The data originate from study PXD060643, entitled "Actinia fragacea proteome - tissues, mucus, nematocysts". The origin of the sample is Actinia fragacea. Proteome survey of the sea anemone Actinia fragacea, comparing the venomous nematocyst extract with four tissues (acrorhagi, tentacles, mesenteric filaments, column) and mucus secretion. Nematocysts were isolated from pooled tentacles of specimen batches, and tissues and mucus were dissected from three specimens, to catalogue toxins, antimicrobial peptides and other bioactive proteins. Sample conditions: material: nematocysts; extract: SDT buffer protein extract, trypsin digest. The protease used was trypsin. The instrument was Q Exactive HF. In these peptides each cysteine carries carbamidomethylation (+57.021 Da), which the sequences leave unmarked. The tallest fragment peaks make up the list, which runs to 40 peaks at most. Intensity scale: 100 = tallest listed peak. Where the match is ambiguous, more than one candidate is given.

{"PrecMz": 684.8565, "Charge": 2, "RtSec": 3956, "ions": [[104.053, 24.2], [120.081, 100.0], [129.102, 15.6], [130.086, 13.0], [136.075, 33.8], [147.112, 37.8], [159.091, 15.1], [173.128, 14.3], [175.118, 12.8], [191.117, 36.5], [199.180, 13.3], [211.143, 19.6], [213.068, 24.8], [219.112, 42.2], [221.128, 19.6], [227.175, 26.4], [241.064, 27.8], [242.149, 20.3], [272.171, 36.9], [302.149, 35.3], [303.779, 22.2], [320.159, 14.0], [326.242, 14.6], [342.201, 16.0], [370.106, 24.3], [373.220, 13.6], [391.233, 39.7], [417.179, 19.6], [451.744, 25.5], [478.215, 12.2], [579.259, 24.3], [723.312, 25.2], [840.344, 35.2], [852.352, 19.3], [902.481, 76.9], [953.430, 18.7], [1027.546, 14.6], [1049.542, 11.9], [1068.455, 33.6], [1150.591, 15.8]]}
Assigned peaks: immonium F at 120.081, y1-H2O at 129.102, y1-NH3 at 130.086, y1 at 147.112, a2 at 191.117, internal LL-CO at 199.180, internal PL at 211.143, b2 at 219.112, internal LL at 227.175, b3-H2O at 302.149, b3 at 320.159, y8^2 at 451.744, y4 at 478.215, y5 at 579.259, y8 at 902.481, y9 at 1049.542, y10 at 1150.591
Best match: FATFPLLTSDEK
Posterior probability: 99%
Other candidates: none
Modified residues: none
Precursor mass error: +0.9 ppm
Intensity explained: 50%
Bond coverage: 6 of 11
From protein: non-specific serine/threonine protein kinase (LOC116303251, A0A6P8IP53)
Observed mass: 1367.698 Da
Order taken from the database: F1-A2, P5-L7, S9-E11